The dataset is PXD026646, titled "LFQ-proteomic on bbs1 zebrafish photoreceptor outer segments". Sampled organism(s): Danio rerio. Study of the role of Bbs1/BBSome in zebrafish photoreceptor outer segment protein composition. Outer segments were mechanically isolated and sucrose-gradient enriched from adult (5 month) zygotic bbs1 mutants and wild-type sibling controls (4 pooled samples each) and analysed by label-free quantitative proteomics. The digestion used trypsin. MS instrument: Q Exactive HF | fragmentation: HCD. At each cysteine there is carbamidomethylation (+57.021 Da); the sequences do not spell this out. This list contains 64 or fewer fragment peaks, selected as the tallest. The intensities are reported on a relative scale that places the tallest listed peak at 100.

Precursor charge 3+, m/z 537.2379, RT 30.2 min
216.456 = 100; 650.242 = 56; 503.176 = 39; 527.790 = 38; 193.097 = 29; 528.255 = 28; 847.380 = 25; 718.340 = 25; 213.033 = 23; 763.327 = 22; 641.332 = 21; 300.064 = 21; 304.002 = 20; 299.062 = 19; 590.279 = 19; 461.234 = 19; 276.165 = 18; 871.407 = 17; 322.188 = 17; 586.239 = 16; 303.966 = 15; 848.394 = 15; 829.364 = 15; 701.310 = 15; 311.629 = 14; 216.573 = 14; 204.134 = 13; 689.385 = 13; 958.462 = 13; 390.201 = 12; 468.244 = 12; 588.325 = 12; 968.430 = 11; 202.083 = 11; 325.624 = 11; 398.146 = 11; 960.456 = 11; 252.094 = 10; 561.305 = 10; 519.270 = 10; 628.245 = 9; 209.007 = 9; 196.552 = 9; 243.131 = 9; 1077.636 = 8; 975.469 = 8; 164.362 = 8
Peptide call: HM(ox)M(ox)AFIEQEANEK - 99%
PTMs: oxidation on M2 and oxidation on M3 | Calculated mass: 1608.6912 Da | Precursor error: +0.4 ppm | Bonds covered: 8 of 12 | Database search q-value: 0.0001 | Protein: V-type proton ATPase subunit E 1 (atp6v1e1b, Q8JHH4) | Residues: 14-26 | Protein's organism: Danio rerio | Residues the ladder does not order: H1-M3, N11-K13
Peak annotations: b5 650.242 | b4 503.176 | y7 847.380 | y6 718.340 | b6 763.327 | y5 590.279 | y4 461.234 | y7-H2O 829.364 | y6-NH3 701.310 | b3++ 216.573 | y3 390.201 | b5++ 325.624 | y8 960.456 | b4++ 252.094